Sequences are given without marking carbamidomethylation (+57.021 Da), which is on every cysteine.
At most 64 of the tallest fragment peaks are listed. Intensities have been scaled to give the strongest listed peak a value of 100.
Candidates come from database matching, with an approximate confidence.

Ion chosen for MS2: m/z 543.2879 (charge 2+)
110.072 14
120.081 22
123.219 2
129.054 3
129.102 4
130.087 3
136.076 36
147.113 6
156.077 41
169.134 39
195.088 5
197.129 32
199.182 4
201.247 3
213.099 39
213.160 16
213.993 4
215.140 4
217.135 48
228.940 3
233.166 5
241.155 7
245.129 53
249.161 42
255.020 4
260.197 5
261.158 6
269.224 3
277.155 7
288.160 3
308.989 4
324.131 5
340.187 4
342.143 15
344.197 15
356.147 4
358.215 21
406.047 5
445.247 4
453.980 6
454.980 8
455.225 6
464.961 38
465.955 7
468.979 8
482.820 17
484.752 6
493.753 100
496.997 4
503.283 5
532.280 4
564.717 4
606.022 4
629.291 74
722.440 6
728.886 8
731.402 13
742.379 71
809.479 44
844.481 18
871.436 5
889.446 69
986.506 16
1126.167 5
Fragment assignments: {"y9++": 493.753, "y6+": 629.291, "y7+": 742.379, "y8+": 889.446, "internal-PF": 245.129, "internal-PF-CO": 217.135, "y1+": 156.077, "a2+": 169.134, "y2+": 213.099, "b2+": 197.129, "imm(F)": 120.081, "internal-PFL": 358.215, "y9+": 986.506, "b3+": 344.197, "y3+": 342.143, "imm(H)": 110.072, "y4+": 455.225, "y9-H2O++": 484.752, "y3-H2O+": 324.131, "y8-H2O+": 871.436, "y2-H2O+": 195.088, "internal-PFLS": 445.247, "internal-PFLSS": 532.280}
Ranking:
* VPFLSSLEGH: firm
Elemental formula: C50H76N12O15
Monoisotopic mass: 1084.5553 Da
Mass error: +5.5 ppm
Bond coverage: 8 of 9
Source protein: Anillin (ANLN, Q9NQW6)

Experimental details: The sample originates from Homo sapiens. The peptide ions were fragmented by HCD.